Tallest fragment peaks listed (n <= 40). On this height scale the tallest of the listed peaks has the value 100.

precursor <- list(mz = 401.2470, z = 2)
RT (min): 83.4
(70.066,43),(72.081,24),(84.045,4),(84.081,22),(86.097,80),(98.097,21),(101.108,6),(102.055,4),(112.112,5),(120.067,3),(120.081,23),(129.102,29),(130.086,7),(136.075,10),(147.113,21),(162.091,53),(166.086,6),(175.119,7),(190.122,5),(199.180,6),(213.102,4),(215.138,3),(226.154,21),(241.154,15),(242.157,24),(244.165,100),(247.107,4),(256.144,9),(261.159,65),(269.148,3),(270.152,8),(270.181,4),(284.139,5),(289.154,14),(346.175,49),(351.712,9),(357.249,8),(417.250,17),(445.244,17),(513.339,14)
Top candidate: [+26.0157]-VYGVIPK
Estimated confidence: 90%
Modifications: an acetaldehyde adduct on the N-terminus; Theoretical neutral mass: 800.4796 Da; Matched intensity: 74%; Bonds covered: 5 of 6; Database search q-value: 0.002; Protein: Ribonuclease T2 (RNASET2, O00584); Protein positions: 175-181; Observed mass: 800.479 Da; Stretches of unproven order: V1-Y2
Peak annotations:
70.07  P immonium
72.08  V immonium
84.08  K-NH3 immonium
86.10  L/I immonium
98.10  a1
101.11  K immonium
129.10  y1-H2O
130.09  y1-NH3
136.08  Y immonium
147.11  y1
226.15  y2-H2O
244.17  y2
261.16  a2
270.18  GVI internal
289.15  b2
346.18  b3
357.25  y3
417.25  a4
445.24  b4
513.34  y5

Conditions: The sample derives from Homo sapiens. Experimental condition: material: dental calculus (archaeological). Enzymatic digestion was performed using trypsin. Instrument: Q Exactive Plus, HCD.